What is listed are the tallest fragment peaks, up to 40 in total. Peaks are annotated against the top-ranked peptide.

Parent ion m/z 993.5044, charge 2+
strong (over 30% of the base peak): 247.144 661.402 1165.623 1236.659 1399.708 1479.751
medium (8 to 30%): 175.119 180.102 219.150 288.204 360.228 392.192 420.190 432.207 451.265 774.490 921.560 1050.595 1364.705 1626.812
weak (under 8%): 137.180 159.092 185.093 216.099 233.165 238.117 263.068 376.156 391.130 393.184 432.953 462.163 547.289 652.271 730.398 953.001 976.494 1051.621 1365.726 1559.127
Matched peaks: y1 = 175.119 | a2 = 219.150 | b2 = 247.144 | M(ox)D internal = 263.068 | y2 = 288.204 | b3 = 360.228 | IM(ox)D internal = 376.156 | M(ox)DQ internal = 391.130 | y3 = 451.265 | M(ox)DQA internal = 462.163 | y5 = 661.402 | y6 = 774.490 | y7 = 921.560 | y8 = 1050.595 | y9 = 1165.623 | y10 = 1236.659 | y11 = 1364.705 | y11 13C = 1365.726 | y12 = 1479.751
Hits:
- VFIM(ox)DQADEFLPLYLR: 99%
Modifications: oxidation on M4
Intensity explained: 73%
Bonds covered: 13 of 15
Protein match: Chaperone protein HtpG (htpG, Q9I3C5)
Observed mass: 1984.994 Da
Order not shown by the fragments: V1-F2, P12-L13

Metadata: The sample analysed here came from Pseudomonas aeruginosa BWHPSA046. The proteins underwent trypsin digestion. For these measurements the instrument was Q Exactive Plus. Where isotope peaks gave a fragment's charge, it was converted to its singly charged m/z.